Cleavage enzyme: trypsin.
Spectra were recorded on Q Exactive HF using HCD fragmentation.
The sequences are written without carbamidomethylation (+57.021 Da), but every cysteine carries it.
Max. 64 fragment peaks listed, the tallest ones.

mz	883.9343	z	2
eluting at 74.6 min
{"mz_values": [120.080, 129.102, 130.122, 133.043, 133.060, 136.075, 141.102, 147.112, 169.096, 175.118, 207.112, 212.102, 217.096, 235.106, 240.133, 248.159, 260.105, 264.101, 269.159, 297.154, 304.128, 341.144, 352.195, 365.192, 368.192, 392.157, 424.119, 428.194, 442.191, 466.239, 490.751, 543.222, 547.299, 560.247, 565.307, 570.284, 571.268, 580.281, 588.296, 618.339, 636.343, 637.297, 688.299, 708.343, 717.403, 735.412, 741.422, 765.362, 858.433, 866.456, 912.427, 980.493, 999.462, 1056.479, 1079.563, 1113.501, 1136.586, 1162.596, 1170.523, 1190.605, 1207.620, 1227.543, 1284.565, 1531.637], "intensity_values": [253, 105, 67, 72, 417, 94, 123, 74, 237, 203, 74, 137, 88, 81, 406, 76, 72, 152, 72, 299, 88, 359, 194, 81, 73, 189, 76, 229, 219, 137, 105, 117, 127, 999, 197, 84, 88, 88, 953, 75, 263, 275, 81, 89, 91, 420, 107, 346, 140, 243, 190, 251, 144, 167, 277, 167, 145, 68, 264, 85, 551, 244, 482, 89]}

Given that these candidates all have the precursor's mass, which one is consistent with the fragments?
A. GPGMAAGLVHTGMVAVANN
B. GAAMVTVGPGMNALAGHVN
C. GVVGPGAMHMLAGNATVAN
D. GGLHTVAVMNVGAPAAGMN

GGLHTVAVMNVGAPAAGMN, listed as D. The b and y ion matches total 2 for A, 1 for B, 1 for C and 16 for D.

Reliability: 0.99
Matched peaks:
133.06  y1
264.10  y2
392.16  y4
560.25  y6
688.30  y8
365.19  b4
466.24  b5
565.31  b6
636.34  b7
735.41  b8
866.46  b9
980.49  b10
490.75  b10^2+
1079.56  b11
1136.59  b12
1207.62  b13
543.22  y6-NH3
547.30  b6-H2O
618.34  b7-H2O
717.40  b8-H2O
240.13  internal APA
260.11  internal AGM
297.15  internal GAPA
352.20  internal LHT
428.19  internal PAAGM